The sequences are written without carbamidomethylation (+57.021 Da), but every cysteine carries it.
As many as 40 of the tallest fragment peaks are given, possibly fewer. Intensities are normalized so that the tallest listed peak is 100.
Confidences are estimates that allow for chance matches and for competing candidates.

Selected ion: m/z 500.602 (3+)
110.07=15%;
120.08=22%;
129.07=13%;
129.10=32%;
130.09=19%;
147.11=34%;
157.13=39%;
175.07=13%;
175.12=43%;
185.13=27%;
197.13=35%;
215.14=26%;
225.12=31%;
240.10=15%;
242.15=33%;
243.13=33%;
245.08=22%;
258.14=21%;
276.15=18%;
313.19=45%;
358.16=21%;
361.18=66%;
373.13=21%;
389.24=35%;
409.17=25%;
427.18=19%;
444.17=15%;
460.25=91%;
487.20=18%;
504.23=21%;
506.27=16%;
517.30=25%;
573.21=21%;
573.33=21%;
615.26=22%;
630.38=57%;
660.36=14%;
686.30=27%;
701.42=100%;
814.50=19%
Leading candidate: IEDEQALALQLQ(deam)K
Probability: 0.99
Other possibilities: none
PTMs: deamidation on Q12 | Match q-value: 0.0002 | From protein: Myosin-6 (Myh6, Q02566) | Residues: 1096-1108 | Precursor neutral mass: 1498.784 Da | Residues whose order the peaks leave open: I1-E2
Fragment annotation:
* 701.42 = y6
* 630.38 = y5
* 313.19 = int QAL
* 157.13 = int AL-CO
* 389.24 = y3
* 147.11 = y1
* 243.13 = b2
* 242.15 = int LQ
* 129.10 = y1-H2O
* 225.12 = b2-H2O
* 686.30 = b6
* 185.13 = int AL
* 215.14 = a2
* 517.30 = y4
* 615.26 = b5
* 245.08 = int ED
* 358.16 = b3
* 258.14 = y2-H2O
* 373.13 = int DEQ
* 130.09 = y1-NH3
* 814.50 = y7
* 276.15 = y2
* 487.20 = b4
* 444.17 = int DEQA

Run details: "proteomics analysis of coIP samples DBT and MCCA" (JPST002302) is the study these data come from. The analysed material came from Mus musculus. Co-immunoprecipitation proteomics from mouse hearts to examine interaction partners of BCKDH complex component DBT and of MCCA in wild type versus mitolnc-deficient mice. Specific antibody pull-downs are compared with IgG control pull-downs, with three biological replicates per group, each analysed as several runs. Conditions of this sample: genotype: wild type; treatment: anti-MCCA antibody pull-down. The digesting enzyme was trypsin. How were the spectra acquired? On Q Exactive, using HCD.